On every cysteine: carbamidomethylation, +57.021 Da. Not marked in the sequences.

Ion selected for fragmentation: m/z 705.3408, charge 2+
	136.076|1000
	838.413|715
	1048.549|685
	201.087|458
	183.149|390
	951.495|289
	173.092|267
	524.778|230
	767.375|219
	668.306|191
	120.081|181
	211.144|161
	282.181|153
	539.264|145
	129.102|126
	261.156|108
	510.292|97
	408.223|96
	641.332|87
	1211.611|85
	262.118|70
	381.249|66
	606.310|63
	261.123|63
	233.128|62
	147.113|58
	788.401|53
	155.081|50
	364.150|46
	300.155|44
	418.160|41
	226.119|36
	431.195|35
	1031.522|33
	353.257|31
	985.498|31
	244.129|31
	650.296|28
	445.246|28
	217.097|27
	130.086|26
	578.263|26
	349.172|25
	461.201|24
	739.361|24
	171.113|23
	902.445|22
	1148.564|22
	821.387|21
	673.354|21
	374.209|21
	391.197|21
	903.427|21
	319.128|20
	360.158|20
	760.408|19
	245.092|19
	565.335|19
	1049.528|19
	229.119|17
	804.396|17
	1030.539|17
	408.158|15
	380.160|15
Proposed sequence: FNYFVNYISDK, 99%
Mods: none
Backbone bonds with an ion: 5 of 10
Source protein: GLUG domain-containing protein (Ferpe_1573, H9UDP4)
Protein positions: 406-416
Taxon: Fervidobacterium pennivorans
Observed mass: 1408.667 Da
Order taken from the database: F1-N2, F4-V5, N6-I8, S9-D10
Interpreted peaks:
147.113 → y1
349.172 → y3
739.361 → y6
985.498 → y8
262.118 → b2
129.102 → y1-H2O
130.086 → y1-NH3
244.129 → y2-H2O
245.092 → b2-NH3
408.158 → b3-NH3
391.197 → internal-NYI
120.081 → imm(F)
136.076 → imm(Y)

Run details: This sample is of Fervidobacterium pennivorans DSM 9078 origin. Conditions of this sample: strain: DSM 9078; genome: CP003260. The sample was digested using trypsin. The measurements were made on Orbitrap Exploris 480.